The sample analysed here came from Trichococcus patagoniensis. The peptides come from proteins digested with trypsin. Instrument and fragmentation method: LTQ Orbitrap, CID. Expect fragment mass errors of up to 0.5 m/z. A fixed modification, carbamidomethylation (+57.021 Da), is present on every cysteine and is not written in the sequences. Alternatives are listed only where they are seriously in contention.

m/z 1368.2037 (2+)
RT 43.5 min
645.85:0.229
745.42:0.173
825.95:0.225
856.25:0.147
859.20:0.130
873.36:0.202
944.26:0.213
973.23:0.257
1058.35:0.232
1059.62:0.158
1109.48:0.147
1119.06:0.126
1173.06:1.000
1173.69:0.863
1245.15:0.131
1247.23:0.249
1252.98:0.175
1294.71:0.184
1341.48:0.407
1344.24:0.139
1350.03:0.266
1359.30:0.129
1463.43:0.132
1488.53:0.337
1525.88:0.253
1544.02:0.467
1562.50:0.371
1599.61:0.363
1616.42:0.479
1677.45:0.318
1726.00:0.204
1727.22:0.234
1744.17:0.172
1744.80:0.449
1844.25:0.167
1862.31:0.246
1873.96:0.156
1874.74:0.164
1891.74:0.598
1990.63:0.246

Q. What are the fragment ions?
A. 745.42 -> y7+, 856.25 -> y8-NH3+, 873.36 -> y8+, 944.26 -> y9+, 973.23 -> b9-H2O+, 1058.35 -> y10+, 1109.48 -> y20++, 1173.69 -> y11+, 1247.23 -> b11+, 1252.98 -> y23++, 1463.43 -> b13+, 1488.53 -> y14+, 1562.50 -> b14+, 1616.42 -> y15+, 1677.45 -> b15+, 1744.80 -> y16+, 1891.74 -> y17+, 1990.63 -> b18+

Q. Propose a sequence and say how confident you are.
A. ETSTVVNLFQQESVDNAQVTGELVK (prob. 99%)

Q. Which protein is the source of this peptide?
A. Peptide/nickel transport system substrate-binding protein/oligopeptide transport system substrate-binding protein (C8U37_10839, A0A2T5IKX0), residues 258 to 282.

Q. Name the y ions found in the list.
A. y7, y8, y9, y10, y11, y14, y15, y16, y17, y20 and y23.

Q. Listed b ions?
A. b11, b13, b14, b15 and b18.

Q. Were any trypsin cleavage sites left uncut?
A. No site was missed.